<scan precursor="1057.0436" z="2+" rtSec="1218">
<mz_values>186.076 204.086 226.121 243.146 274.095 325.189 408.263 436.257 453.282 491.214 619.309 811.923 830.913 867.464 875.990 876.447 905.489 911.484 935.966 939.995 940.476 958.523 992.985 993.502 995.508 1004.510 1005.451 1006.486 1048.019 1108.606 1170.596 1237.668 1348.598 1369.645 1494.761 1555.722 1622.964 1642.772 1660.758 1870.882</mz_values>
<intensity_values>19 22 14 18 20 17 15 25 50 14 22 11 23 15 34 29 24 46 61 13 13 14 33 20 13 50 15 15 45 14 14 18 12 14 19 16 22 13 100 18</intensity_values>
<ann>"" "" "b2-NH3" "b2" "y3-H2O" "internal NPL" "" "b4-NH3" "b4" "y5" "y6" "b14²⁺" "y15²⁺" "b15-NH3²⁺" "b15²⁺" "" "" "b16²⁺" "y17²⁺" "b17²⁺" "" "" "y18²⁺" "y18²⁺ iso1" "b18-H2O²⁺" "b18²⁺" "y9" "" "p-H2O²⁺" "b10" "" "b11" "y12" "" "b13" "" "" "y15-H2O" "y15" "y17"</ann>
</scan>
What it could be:
* KNPLPSKETIEQEKQAGES | 0.99
Formula: C89H149N25O34
Mass error: +1.3 ppm
Protein: Thymosin beta-4 (TMSB4X, P62328)
Position in protein: 26-44
Taxon: Homo sapiens
Precursor neutral mass: 2112.073 Da
Order not fixed by the main ion series: P3-L4, P5-K7, E8-I10, Q12-E13

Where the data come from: Taxonomy: Homo sapiens. Healthy donors gave serum before a meal and 3, 5, 7 and 9 h after a meal to follow how microbiota-derived (non-human) peptides in the bloodstream change over time after food intake. Serum peptidomes were searched against a combined human and human-microbiota protein database. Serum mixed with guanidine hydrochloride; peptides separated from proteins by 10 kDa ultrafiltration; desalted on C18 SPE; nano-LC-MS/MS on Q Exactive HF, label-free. Conditions of this sample: material: blood serum; clinical group: healthy; extract: endogenous peptides (below 10 kDa ultrafiltrate, C18 desalted). Protease treatment was omitted before the peptides were measured. Instrument: Q Exactive HF.